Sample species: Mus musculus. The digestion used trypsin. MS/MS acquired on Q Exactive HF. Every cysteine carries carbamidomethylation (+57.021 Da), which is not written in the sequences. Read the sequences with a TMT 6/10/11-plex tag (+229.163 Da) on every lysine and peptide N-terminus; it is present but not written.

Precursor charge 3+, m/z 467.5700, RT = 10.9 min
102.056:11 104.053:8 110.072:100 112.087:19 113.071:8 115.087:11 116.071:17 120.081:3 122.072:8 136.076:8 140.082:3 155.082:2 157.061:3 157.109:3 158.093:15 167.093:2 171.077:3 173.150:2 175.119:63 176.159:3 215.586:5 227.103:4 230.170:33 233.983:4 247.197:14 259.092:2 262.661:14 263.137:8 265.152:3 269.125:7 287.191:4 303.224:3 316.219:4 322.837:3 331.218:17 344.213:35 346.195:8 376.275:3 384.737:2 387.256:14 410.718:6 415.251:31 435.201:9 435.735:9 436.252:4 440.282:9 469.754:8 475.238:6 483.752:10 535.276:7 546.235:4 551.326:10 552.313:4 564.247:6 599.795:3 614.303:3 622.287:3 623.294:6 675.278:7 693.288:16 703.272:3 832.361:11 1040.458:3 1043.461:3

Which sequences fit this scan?
NAHREEMER
Probability: 99%
Alternatives: none in contention

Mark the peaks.
* 175.12 = y1
* 435.20 = y3
* 564.25 = y4
* 693.29 = y5
* 344.21 = b1
* 415.25 = b2
* 552.31 = b3
* 483.75 = b6(2+)
* 157.11 = y1-H2O
* 158.09 = y1-NH3
* 546.24 = y4-H2O
* 675.28 = y5-H2O
* 832.36 = y6-NH3
* 1040.46 = y8-NH3
* 346.20 = b4-NH3(2+)
* 410.72 = b5-NH3(2+)
* 475.24 = b6-NH3(2+)
* 316.22 = a1
* 387.26 = a2
* 259.09 = internal-EE
* 102.06 = imm. E
* 104.05 = imm. M
* 110.07 = imm. H
* 112.09 = imm. R-NH3
* 230.17 = intact tag

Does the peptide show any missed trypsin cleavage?
1; cleavage was missed after R4.

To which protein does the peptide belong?
Myosin phosphatase Rho-interacting protein (Mprip, P97434), residues 776 to 784.

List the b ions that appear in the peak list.
b1, b2, b3 and b6.